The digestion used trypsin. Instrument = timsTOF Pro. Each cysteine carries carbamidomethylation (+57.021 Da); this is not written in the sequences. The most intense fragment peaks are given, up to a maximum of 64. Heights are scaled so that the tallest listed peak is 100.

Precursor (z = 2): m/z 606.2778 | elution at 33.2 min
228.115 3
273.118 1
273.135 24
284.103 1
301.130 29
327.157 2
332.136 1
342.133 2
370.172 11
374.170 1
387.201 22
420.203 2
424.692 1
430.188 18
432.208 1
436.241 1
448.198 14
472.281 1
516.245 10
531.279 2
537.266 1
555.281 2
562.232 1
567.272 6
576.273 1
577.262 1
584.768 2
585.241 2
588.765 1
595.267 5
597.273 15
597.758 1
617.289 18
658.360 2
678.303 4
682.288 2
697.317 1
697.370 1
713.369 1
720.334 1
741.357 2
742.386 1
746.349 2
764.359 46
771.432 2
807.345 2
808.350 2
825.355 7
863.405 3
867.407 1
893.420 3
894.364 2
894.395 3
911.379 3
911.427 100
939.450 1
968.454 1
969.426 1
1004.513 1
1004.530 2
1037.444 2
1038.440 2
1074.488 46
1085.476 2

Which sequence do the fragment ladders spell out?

Precursor neutral mass is 1210.541 Da (m/z 606.2778, charge state 2+).

y ladder as read from the C-terminus, with water plus a proton (19.018) as the base:
y(n) 387.201: +368.183 = a gap of unknown composition
y(n) 516.245: +129.044 = E
y(n) 617.289: +101.044 = T
y(n) 764.359: +147.070 = F
y(n) 911.427: +147.068 = F
y(n) 1074.488: +163.061 = Y
Beyond the last y ion, up to the whole peptide (MH+): 137.06 = H

b ions: N-terminus first, starting mass one proton (1.007):
b2 301.130: +300.123 = a mass that would fit H + Y, or N + W
b3 448.198: +147.068 = F
b4 595.267: +147.069 = F
b6 825.355: +230.088 = a mass that would fit E + T
b8 1037.444: +212.089 = a mass that would fit D + P
MH+ less water exceeds the last b ion by 156.09, corresponding to R

These singly charged ions give only part of the sequence: HYFFTE<212.089>R.

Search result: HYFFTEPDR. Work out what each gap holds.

212.089: PD, 212.080 by calculation
Peptide mass: 1210.541 Da (calculated).

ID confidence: near certain
Peak assignments: 273.118 [y2-NH3], 273.135 [a2], 301.130 [b2], 370.172 [y3-NH3], 374.170 [y6-NH3++], 387.201 [y3], 420.203 [a3], 430.188 [b3-H2O], 448.198 [b3], 516.245 [y4], 567.272 [a4], 577.262 [b4-H2O], 595.267 [b4], 597.273 [precursor-H2O++], 617.289 [y5], 678.303 [b5-H2O], 746.349 [y6-H2O], 764.359 [y6], 807.345 [b6-H2O], 825.355 [b6], 893.420 [y7-H2O], 894.395 [y7-NH3], 911.427 [y7], 1037.444 [b8], 1038.440 [b8 iso1], 1074.488 [y8]